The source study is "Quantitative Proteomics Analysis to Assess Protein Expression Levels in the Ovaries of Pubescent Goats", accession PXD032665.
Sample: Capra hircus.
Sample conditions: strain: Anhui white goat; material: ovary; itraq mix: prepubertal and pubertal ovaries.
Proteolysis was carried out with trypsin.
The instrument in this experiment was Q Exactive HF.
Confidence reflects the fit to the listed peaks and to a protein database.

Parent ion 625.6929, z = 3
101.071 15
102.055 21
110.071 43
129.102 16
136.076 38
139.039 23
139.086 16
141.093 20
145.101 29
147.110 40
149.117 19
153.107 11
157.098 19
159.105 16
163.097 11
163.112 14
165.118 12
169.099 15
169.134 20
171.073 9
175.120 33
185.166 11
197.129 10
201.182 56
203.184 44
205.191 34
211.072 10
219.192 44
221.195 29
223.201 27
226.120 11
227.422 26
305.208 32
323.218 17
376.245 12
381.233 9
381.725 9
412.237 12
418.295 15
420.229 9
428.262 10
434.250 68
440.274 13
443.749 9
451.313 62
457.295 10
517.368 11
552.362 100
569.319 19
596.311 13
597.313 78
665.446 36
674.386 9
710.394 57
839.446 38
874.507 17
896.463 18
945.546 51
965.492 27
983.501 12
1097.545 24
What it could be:
* (+304.21)-EYLEGSNLITK(+304.21) 99%
Modified residues: an iTRAQ 8-plex tag on the N-terminus and an iTRAQ 8-plex tag on K11
Chemical formula: C70[13C]14H139N19[15N]2O26
Monoisotopic mass: 1874.0611 Da
Precursor error: -2.2 ppm
Explained intensity: 41%
Cleavages seen: 10 of 10
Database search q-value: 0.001
Neutral mass: 1874.057 Da
Residues whose order the peaks leave open: none
Annotated peaks: 451.313: y1 | 552.362: y2 | 665.446: y3 | 434.250: b1 | 597.313: b2 | 710.394: b3 | 839.446: b4 | 896.463: b5 | 983.501: b6 | 1097.545: b7 | 965.492: b6-H2O | 569.319: a2 | 102.055: imm E | 136.076: imm Y | 305.208: cleaved tag